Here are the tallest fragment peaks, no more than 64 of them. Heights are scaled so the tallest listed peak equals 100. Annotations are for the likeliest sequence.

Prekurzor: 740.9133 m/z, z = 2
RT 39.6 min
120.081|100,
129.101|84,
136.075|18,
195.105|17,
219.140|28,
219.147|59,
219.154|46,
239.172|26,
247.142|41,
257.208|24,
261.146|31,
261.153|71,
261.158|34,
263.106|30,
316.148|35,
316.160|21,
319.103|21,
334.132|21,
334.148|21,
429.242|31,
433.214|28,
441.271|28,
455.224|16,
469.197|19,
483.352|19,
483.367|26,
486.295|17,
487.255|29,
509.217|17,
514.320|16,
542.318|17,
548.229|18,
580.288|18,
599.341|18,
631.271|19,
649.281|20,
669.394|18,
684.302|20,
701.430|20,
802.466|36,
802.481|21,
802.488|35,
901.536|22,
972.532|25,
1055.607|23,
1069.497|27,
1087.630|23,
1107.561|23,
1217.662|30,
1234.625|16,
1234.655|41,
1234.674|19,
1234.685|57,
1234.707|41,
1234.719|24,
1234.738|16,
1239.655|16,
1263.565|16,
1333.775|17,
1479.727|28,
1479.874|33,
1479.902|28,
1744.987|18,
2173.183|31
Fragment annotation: y2 261.16, y6 701.43, y7 802.47, y8 901.54, y10 1087.63, y11 1234.67, y12 1333.78, b2 247.14, b5 580.29, b10 1107.56, y11-NH3 1217.66, a2 219.15, internal VTD 316.15, internal FDA 334.15, internal TDVI 429.24, internal VFDA 433.21, internal DVII 441.27, Imm-F 120.08
ID: FVFDAVTDVIIKN
Certainty: 99%
Formula: C70H109N15O20 | Mass error: +9.9 ppm | Share of listed intensity explained: 32% | Cleavages seen: 8 of 12 | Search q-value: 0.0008 | Observed mass: 1479.812 Da | Order not shown by the fragments: D4-A5, D8-I10, K12-N13

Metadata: Organism: Homo sapiens. The samples were not digested with a protease. MS/MS acquired on TripleTOF 5600.